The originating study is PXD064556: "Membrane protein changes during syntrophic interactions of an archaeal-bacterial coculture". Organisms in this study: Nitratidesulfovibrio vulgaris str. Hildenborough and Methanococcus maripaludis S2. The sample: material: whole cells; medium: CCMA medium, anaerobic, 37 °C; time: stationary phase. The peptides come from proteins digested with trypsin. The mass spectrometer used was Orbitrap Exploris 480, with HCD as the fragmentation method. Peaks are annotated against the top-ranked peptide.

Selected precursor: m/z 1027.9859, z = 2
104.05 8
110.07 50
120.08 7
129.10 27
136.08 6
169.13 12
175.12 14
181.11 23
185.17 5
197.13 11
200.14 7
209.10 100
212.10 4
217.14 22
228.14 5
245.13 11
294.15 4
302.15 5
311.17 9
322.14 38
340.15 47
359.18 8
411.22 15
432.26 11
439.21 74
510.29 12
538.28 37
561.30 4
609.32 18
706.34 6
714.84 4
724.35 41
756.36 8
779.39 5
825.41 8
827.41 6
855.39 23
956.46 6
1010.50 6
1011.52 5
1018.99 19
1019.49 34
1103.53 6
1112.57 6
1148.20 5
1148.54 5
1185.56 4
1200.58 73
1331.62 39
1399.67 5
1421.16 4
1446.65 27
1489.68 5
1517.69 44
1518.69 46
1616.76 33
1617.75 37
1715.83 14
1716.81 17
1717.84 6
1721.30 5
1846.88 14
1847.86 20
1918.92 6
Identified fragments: 175.12 (y1) | 432.26 (y4) | 561.30 (y5) | 825.41 (y7) | 956.46 (y8) | 1103.53 (y9) | 1200.58 (y10) | 1446.65 (y12) | 1517.69 (y13) | 1616.76 (y14) | 1715.83 (y15) | 1846.88 (y16) | 209.10 (b2) | 340.15 (b3) | 439.21 (b4) | 538.28 (b5) | 609.32 (b6) | 724.35 (b7) | 855.39 (b8) | 1331.62 (b12) | 714.84 (y12-H2O++) | 322.14 (b3-H2O) | 706.34 (b7-H2O) | 181.11 (a2) | 411.22 (a4) | 510.29 (a5) | 1018.99 (parent-H2O++) | 1019.49 (parent-NH3++) | 302.15 (internal AMV) | 104.05 (imm M) | 110.07 (imm H) | 120.08 (imm F) | 136.08 (imm Y) | 1518.69 (y13 M+1) | 1617.75 (y14 M+1)
Putative IDs:
1. HAMVVADMPFMTYETGVR	0.99
Modifications: none
Calculated monoisotopic mass: 2053.9424 Da
Precursor error: +7.2 ppm
Bonds covered: 14 of 17
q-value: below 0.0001
Protein: 3-methyl-2-oxobutanoate hydroxymethyltransferase (panB, Q729A6)
Taxon: Nitratidesulfovibrio vulgaris
Observed mass: 2053.957 Da
Stretches of unproven order: H1-A2, T15-V17